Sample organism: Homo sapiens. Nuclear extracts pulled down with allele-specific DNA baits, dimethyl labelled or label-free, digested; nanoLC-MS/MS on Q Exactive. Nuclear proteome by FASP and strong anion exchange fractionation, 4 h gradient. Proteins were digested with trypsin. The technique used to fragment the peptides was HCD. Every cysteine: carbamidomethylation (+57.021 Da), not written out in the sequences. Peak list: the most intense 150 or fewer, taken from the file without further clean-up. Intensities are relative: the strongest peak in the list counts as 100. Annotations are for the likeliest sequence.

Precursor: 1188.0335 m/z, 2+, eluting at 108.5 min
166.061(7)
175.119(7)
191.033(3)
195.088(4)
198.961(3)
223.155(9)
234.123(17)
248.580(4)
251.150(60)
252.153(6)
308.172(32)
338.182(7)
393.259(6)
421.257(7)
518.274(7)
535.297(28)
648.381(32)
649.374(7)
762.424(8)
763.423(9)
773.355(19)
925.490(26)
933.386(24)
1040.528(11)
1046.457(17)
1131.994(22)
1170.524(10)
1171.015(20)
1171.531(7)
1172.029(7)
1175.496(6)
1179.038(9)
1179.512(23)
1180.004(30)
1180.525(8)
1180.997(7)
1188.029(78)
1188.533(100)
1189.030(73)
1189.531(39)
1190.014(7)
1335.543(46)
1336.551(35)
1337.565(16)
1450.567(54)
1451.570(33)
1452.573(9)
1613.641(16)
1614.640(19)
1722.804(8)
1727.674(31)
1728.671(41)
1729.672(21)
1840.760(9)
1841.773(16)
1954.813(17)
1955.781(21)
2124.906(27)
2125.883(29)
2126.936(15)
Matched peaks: 175.119 -> y1 +R, 338.182 -> y2 +Y, 773.355 -> y6, 933.386 -> y7 +C, 1335.543 -> y10 +CEI, 1450.567 -> y11 +N(deam), 1613.641 -> y12 +Y, 1727.674 -> y13 +N, 1840.760 -> y14 +I, 1954.813 -> y15 +N, 2124.906 -> y17 +GL, 251.150 -> b2 +LH, 308.172 -> b3 +G, 421.257 -> b4 +L, 535.297 -> b5 +N, 648.381 -> b6 +I, 762.424 -> b7 +N, 925.490 -> b8 +Y, 518.274 -> b5-NH3, 223.155 -> a2, 393.259 -> a4, 1179.512 -> precursor-NH3++, 1188.029 -> precursor++, 195.088 -> HG internal, 252.153 -> b2 isotope, 1180.004 -> precursor-NH3++ isotope, 1188.533 -> precursor++ isotope, 1189.030 -> precursor++ 2nd isotope, 1189.531 -> precursor++ 3rd isotope, 1336.551 -> y10 isotope, 1337.565 -> y10 2nd isotope, 1451.570 -> y11 isotope, 1452.573 -> y11 2nd isotope, 1614.640 -> y12 isotope, 1728.671 -> y13 isotope, 1729.672 -> y13 2nd isotope, 1841.773 -> y14 isotope
Ranked matches:
* LHGLNINYN(deam)CEICGNYTYR, very high, 99%
Molecular formula: C102H151N29O33S2; Matched intensity: 80%; Backbone bonds with an ion: 12 of 18; Species: Homo sapiens; Observed mass: 2374.052 Da; Residues whose order the peaks leave open: L1-H2, C10-I12, G14-T17